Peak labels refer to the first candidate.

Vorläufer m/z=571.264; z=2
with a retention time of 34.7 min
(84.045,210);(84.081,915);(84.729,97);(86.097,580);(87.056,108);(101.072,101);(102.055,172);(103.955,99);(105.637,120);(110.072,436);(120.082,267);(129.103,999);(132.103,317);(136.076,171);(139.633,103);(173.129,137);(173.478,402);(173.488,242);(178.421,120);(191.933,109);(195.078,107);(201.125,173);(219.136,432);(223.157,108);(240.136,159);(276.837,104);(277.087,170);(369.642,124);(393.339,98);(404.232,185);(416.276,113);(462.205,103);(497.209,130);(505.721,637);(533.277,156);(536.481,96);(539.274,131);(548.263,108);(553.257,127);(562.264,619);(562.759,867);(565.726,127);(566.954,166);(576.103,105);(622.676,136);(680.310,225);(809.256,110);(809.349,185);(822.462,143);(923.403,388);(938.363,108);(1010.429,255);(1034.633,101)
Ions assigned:
* 132.103 = y1+ +L
* 219.136 = y2+ +S
* 404.232 = b3+ +KQF
* 533.277 = b4+ +E
* 680.310 = b5+ +M[+15.9949]
* 809.349 = b6+ +E
* 923.403 = b7+ +N
* 462.205 = b7++
* 1010.429 = b8+ +S
* 505.721 = b8++
* 201.125 = y2-H2O+
* 240.136 = b2-NH3+
* 497.209 = b8-NH3++
* 562.264 = p-H2O++
* 562.759 = p-NH3++
* 277.087 = internal EM[+15.9949]
* 84.045 = E-H2O immonium
* 84.081 = K-NH3 immonium
* 86.097 = L/I immonium
* 87.056 = N immonium
* 101.072 = Q immonium
* 102.055 = E immonium
* 120.082 = F immonium
Possible sequences:
1) KQFEM[+15.9949]ENSL, probability 99%
PTMs: oxidation on M5
Formula: C48H76N12O18S
Intensity explained: 59%
Bonds covered: 6 of 8
Species: Homo sapiens
Observed mass: 1140.513 Da
Order not shown by the fragments: K1-F3

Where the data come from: Source species: Homo sapiens. Data were acquired on peptides that had not been treated with a protease. Fragmentation: HCD; instrument: Orbitrap Fusion.